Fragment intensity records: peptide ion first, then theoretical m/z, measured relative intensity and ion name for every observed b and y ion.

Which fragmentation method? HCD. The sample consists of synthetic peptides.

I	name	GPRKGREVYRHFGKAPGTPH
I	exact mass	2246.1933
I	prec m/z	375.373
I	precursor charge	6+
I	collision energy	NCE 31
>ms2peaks
127.068; 2 = y2 2+
155.081; 6 = b2
156.077; 87 = y1
166.105; 1 = b5 3+
253.130; 100 = y2
254.629; 52 = y5 2+
290.148; 2 = y6 2+
311.183; 3 = b3
326.704; 6 = b6 2+
350.182; 1 = y10 3+
354.177; 4 = y3
382.706; 3 = y8 2+
391.225; 8 = b7 2+
400.563; 15 = b10 3+
411.199; 23 = y4
440.759; 2 = b8 2+
446.250; 28 = b11 3+
489.593; 7 = y13 3+
495.272; 19 = b12 3+
508.251; 17 = y5
514.280; 46 = b13 3+
522.291; 5 = b9 2+
556.978; 62 = b14 3+
580.657; 7 = b15 3+
600.341; 14 = b10 2+
646.347; 3 = y17 3+
733.886; 2 = y13 2+
770.916; 2 = b13 2+

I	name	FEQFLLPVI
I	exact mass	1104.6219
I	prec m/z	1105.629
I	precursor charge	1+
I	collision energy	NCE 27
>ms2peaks
277.118; 47 = b2
328.223; 44 = y3
405.177; 84 = b3
441.307; 49 = y4
552.245; 47 = b4
665.329; 100 = b5
778.413; 53 = b6

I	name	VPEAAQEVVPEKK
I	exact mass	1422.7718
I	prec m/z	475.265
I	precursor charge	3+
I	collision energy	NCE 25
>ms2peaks
138.108; 1 = y2 2+
147.113; 3 = y1
197.128; 5 = b2
251.155; 18 = y4 2+
275.208; 15 = y2
300.689; 6 = y5 2+
326.171; 2 = b3
350.224; 2 = y6 2+
397.208; 2 = b4
404.250; 1 = y3
414.745; 1 = y7 2+
468.245; 7 = b5
478.774; 1 = y8 2+
501.303; 100 = y4
514.293; 3 = y9 2+
549.811; 7 = y10 2+
596.304; 10 = b6
600.372; 33 = y5
614.333; 20 = y11 2+
662.859; 77 = y12 2+
699.440; 11 = y6
725.346; 52 = b7
824.415; 33 = b8
828.483; 7 = y7
923.483; 4 = b9
956.541; 2 = y8
1027.578; 1 = y9
1098.615; 1 = y10

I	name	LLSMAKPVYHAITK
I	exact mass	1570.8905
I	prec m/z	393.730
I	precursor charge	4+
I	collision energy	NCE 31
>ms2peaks
147.113; 39 = y1
216.644; 1 = y4 2+
227.175; 21 = b2
248.160; 54 = y2
285.174; 15 = y5 2+
310.180; 8 = y8 3+
314.207; 7 = b3
352.878; 1 = y9 3+
361.245; 19 = y3
366.706; 8 = y6 2+
416.240; 7 = y7 2+
420.237; 15 = y11 3+
432.282; 44 = y4
449.248; 35 = y12 3+
464.766; 96 = y8 2+
486.943; 4 = y13 3+
528.814; 22 = y9 2+
564.332; 16 = y10 2+
569.341; 30 = y5
606.334; 1 = b11 2+
629.852; 12 = y11 2+
673.368; 23 = y12 2+
732.404; 40 = y6
831.472; 13 = y7
928.525; 100 = y8
1056.620; 4 = y9
1127.657; 3 = y10

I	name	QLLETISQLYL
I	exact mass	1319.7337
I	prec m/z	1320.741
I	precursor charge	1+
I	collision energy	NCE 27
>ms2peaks
484.277; 31 = b4
585.324; 55 = b5
698.408; 65 = b6
785.440; 49 = b7
913.499; 59 = b8
1026.583; 100 = b9

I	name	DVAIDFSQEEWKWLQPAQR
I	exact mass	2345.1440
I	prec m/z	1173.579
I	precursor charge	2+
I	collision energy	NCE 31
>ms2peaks
175.119; 14 = y1
215.103; 23 = b2
286.140; 55 = b3
303.178; 5 = y2
374.215; 3 = y3
399.224; 13 = b4
471.267; 100 = y4
514.251; 12 = b5
599.326; 41 = y5
661.319; 9 = b6
712.410; 39 = y6
748.351; 5 = b7
799.907; 3 = y12 2+
843.423; 15 = y13 2+
876.410; 3 = b8
898.489; 77 = y7
916.958; 42 = y14 2+
974.471; 23 = y15 2+
1005.452; 9 = b9
1026.584; 36 = y8
1031.013; 20 = y16 2+
1066.532; 28 = y17 2+
1116.066; 16 = y18 2+
1134.495; 10 = b10
1212.664; 34 = y9
1320.574; 5 = b11
1341.706; 25 = y10
1470.749; 21 = y11
1598.807; 15 = y12
1634.749; 8 = b13
1685.839; 24 = y13
1747.833; 6 = b14
1832.908; 11 = y14
1875.891; 8 = b15
1947.935; 19 = y15